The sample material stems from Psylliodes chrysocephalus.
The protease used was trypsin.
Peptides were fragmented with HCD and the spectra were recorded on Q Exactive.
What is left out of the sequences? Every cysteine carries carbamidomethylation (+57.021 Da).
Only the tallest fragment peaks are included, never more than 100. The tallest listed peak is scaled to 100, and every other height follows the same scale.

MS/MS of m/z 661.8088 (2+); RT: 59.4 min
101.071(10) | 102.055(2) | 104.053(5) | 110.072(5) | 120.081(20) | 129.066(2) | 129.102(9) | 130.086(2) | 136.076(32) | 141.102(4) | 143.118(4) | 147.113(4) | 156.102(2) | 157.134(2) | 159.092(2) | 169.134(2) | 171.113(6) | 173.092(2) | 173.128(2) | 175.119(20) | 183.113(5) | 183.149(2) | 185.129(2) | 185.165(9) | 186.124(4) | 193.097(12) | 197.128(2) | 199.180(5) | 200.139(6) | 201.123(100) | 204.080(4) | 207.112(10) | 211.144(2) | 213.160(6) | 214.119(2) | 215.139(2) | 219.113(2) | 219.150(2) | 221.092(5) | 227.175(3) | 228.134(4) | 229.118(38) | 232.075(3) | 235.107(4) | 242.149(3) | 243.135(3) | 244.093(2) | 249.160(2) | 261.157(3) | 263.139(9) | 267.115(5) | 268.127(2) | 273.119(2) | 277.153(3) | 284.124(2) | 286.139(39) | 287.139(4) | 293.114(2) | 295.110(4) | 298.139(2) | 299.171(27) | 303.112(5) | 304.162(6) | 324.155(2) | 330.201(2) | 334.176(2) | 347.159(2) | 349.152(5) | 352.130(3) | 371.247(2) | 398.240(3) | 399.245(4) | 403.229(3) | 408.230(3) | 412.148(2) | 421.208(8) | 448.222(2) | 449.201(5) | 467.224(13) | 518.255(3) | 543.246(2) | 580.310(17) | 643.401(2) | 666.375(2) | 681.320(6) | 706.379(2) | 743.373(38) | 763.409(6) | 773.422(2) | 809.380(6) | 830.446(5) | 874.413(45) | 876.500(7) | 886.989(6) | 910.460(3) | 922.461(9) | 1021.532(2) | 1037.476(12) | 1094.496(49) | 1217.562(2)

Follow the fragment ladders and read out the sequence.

The precursor's neutral mass is 1321.603 Da, given m/z 661.8088 and charge 2+.

From a start of water plus a proton (19.018), the y ions read from the C-terminal end:
y1 175.119: +156.101 = R
y2 304.162: +129.043 = E
y3 467.224: +163.062 = Y
y4 580.310: +113.086 = L/I
y5 743.373: +163.063 = Y
y6 874.413: +131.040 = M
y7 1037.476: +163.063 = Y
y8 1094.496: +57.020 = G
Remaining mass between the last y ion and MH+: 228.11 = perhaps D + L/I, or E + V (order unknown)

b series from the N-terminal end, starting value H+ (1.007):
b2 229.118: +228.111 = perhaps D + L/I, or E + V, or M + P (order unknown)
b3 286.139: +57.021 = G
b4 449.201: +163.062 = Y

So far the sequence reads [gap 228.111]GYMYLYER, with masses in place of the unread parts. Each L may be isoleucine.

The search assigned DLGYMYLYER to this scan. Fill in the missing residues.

228.111 = DL (calculated 228.111)
Whole peptide: calculated 1321.601 Da, measured 1321.603.

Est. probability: 0.99
Fragment assignments: 201.123 = a2, 1094.496 = y8, 874.413 = y6, 286.139 = b3, 743.373 = y5, 229.118 = b2, 136.076 = imm Y, 175.119 = y1, 580.310 = y4, 467.224 = y3, 193.097 = internal GY-CO, 1037.476 = y7, 421.208 = a4, 304.162 = y2, 171.113 = internal LG, 449.201 = b4, 221.092 = internal GY, 104.053 = imm M, 267.115 = internal YM-CO, 143.118 = internal LG-CO, 295.110 = internal YM, 352.130 = internal GYM, 277.153 = internal YL, 102.055 = imm E, 249.160 = internal YL-CO, 334.176 = internal LGY, 293.114 = internal YE, 268.127 = b3-H2O